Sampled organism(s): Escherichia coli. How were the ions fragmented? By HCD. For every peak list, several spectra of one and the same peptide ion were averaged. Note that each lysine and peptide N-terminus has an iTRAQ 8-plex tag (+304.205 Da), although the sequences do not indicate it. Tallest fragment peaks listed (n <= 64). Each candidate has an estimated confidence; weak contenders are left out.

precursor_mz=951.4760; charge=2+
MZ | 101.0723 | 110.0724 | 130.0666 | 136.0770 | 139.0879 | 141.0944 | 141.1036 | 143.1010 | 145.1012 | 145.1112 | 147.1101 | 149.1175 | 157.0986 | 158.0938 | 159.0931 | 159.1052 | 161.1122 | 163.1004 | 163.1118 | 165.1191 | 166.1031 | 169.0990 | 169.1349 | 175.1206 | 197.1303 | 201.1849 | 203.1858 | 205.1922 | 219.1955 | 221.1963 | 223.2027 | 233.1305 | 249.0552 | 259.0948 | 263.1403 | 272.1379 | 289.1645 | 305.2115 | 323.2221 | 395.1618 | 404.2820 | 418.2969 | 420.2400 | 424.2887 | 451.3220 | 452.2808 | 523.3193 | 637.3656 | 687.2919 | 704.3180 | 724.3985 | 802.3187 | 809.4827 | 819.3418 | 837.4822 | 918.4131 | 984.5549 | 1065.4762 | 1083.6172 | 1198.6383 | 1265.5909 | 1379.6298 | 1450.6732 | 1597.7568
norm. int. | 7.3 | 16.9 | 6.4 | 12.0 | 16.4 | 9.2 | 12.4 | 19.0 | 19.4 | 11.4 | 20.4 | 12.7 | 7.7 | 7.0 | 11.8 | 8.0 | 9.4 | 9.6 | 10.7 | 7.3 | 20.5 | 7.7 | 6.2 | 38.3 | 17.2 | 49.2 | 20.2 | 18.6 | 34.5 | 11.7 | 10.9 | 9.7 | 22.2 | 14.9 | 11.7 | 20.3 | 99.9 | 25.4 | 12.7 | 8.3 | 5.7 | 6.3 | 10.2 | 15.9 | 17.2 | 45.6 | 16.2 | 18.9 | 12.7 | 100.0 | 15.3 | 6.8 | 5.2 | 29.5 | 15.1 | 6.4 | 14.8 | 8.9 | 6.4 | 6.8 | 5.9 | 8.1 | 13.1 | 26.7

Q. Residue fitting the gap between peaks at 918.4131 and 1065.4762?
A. The gap equals 147.0631 and corresponds to phenylalanine (F), which has a residue mass of 147.0684.

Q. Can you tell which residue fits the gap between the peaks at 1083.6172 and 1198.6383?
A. The distance between the peaks is 115.0211, which fits the residue mass of asparagine (N) with deamidation, 115.0269.

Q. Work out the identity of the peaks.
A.
175.12	y1
289.16	y2
704.32	y5
819.34	y6
918.41	y7
1065.48	y8
1265.59	y10
1379.63	y11
1450.67	y12
452.28	b1
523.32	b2
637.37	b3
724.40	b4
837.48	b5
984.55	b6
1083.62	b7
1198.64	b8
158.09	y1-17
272.14	y2-17
687.29	y5-17
802.32	y6-17
424.29	a1
809.48	a5
159.09	Imm-W
305.21	intact tag

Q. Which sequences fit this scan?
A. FANSLFVN[Deamidated]NWDNR - high, 99%

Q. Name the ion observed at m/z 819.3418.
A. At m/z 819.3418: y6, corresponding to the last 6 residues (NNWDNR), charge 1+.

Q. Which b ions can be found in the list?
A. b1, b2, b3, b4, b5, b6, b7 and b8.